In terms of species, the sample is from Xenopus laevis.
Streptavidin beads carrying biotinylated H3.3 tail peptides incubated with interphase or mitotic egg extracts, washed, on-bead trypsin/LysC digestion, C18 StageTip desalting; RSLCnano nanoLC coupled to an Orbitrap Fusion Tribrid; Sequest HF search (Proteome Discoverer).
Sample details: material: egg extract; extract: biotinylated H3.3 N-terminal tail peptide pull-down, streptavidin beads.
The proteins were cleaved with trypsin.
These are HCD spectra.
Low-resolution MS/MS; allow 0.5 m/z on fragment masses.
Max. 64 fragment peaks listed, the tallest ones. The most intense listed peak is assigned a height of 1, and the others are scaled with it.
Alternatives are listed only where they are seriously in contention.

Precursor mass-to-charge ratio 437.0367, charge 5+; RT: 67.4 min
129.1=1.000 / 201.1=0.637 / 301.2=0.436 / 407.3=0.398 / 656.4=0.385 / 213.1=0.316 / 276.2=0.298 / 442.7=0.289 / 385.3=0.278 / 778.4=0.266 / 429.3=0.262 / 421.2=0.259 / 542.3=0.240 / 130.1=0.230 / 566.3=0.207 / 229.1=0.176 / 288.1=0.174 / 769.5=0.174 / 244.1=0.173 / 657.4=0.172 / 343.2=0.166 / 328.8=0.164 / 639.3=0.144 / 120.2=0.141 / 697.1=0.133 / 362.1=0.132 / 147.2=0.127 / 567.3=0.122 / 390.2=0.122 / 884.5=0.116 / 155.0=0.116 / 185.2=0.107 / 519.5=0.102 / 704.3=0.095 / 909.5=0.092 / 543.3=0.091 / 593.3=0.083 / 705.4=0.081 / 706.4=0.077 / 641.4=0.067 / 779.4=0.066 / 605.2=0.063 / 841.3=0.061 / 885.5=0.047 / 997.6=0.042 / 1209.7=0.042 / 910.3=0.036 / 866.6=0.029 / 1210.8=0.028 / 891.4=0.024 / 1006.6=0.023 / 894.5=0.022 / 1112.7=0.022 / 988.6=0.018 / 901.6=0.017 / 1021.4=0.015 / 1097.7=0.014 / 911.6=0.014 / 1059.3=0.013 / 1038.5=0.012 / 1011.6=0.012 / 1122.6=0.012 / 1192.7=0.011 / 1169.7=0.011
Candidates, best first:
#1 FKMPSLHMPDIDLNLKGPK (tentative)
#2 FKMPSLHMPDLDLNLKGPK (tentative)
The I/L forms fit the peaks equally well.
Peaks accounted for (best match): y1-H2O at 129.1 | y3 at 301.2 | b3 at 407.3 | y6 at 656.4 | b2 at 276.2 | y8^2 at 442.7 | y7^2 at 385.3 | y4 at 429.3 | b7^2 at 421.2 | y5 at 542.3 | y7 at 769.5 | y2 at 244.1 | y6 13C at 657.4 | y6^2 at 328.8 | y6-NH3 at 639.3 | imm(F) at 120.2 | y1 at 147.2 | b3-NH3 at 390.2 | y8 at 884.5 | b6 at 704.3 | y5 13C at 543.3 | y11^2 at 605.2 | b7 at 841.3 | y8 13C at 885.5 | y9 at 997.6 | y11 at 1209.7 | y8-H2O at 866.6 | y11 13C at 1210.8 | y10 at 1112.7